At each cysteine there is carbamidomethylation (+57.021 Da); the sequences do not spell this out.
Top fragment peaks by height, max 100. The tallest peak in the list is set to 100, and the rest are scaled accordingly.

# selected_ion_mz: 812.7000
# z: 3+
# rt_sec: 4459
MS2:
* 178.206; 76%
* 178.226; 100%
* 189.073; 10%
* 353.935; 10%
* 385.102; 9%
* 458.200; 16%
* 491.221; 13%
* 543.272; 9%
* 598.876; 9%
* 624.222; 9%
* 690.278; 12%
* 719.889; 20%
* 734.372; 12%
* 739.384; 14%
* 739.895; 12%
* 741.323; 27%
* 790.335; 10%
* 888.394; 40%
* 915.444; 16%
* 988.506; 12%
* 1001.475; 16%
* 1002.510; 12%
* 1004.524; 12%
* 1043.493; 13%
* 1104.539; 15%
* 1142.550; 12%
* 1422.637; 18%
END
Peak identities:
y4	491.221
y6	741.323
y7	888.394
y8	1001.475
y11	1422.637
b5	690.278
b7++	458.200
Rank 1: M(+15.99)QK(+114.04)GDPQVYEELFSYSCPK (0.90)
Molecular formula: C106H158N26O36S2 | Theoretical neutral mass: 2435.0773 Da | Precursor mass error: +0.3 ppm | Intensity explained: 27% | Bond coverage: 7 of 18 | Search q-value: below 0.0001 | Measured neutral mass: 2435.078 Da | Stretches of unproven order: M1-D5, P6-Q7, Y9-E11, S14-Y15, S16-K19

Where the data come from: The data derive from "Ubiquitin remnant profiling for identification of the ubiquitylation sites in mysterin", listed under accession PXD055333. Organism(s): Homo sapiens. Sample conditions: strain: HEK293T; material: cells; genotype: mysterin ATPase mutant (K2426A/K2775A) overexpression; extract: K-ε-GG ubiquitin remnant peptide enrichment. Digestion protease: trypsin. The fragmentation method was HCD, and the measurements were made on Orbitrap Fusion Lumos.